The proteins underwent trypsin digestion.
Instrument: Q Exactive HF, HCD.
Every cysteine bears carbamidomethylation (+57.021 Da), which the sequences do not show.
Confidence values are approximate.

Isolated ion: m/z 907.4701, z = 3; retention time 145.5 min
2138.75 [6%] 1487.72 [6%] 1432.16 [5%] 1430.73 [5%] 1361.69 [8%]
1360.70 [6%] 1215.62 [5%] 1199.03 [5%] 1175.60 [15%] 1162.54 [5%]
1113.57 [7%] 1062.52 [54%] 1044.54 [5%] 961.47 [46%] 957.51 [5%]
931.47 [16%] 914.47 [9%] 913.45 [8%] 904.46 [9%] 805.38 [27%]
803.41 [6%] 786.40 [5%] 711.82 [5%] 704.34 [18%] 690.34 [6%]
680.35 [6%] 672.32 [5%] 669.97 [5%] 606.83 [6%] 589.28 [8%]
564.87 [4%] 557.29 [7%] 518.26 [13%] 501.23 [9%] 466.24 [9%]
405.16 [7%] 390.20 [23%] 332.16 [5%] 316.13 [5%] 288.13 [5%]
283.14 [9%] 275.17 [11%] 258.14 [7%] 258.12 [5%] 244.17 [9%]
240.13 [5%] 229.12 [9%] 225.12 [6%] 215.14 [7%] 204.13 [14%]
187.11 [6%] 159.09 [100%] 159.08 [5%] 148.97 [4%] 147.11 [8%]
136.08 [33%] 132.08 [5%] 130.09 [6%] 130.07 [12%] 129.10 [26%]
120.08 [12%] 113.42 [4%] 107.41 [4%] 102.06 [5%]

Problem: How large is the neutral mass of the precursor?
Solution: A neutral mass of 2719.388 Da follows from (m/z − 1.00728) × 3.

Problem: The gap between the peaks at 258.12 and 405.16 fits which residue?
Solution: The interval measures 147.04 and matches methionine (M) with oxidation, residue mass 147.04.

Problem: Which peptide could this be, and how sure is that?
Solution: WAM(ox)LATLGALSVEWLTGVTWQDAGK
Est. probability: 90%

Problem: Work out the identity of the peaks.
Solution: y1 147.11, y2 204.13, y3 275.17, y4 390.20, y5 518.26, y6 704.34, y7 805.38, y8 904.46, y9 961.47, y10 1062.52, y11 1175.60, y12 1361.69, b2 258.12, b3 405.16, b5 589.28, b7 803.41, b9 931.47, y1-H2O 129.10, y1-NH3 130.09, y2-NH3 187.11, y3-NH3 258.14, y5-NH3 501.23, y14-H2O^2+ 786.40, b6-H2O 672.32, b9-H2O 913.45, b11-H2O 1113.57, int. TG 159.08, int. TL 215.14, int. VE 229.12, int. TW 288.13, int. EW 316.13, int. AM(ox)L 332.16, imm. E 102.06, imm. W 159.09, b9-H2O M+1 914.47